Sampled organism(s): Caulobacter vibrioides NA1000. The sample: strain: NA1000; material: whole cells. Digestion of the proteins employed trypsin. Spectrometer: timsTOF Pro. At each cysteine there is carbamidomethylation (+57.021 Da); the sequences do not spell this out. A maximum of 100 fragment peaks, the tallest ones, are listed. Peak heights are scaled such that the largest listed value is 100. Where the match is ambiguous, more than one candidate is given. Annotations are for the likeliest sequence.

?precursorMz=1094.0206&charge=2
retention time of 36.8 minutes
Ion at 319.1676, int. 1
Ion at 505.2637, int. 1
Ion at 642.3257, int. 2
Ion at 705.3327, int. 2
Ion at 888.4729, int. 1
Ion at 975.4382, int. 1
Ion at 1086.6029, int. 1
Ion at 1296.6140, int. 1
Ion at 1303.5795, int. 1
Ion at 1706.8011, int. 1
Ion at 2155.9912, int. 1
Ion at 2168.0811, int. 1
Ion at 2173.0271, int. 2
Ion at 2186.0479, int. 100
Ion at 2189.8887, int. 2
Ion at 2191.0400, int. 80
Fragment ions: y3 at 319.1676; y12 at 1296.6140; b6 at 705.3327
Top hit: AVEIEYWPTHDPTLTDGSR [about even, 60%]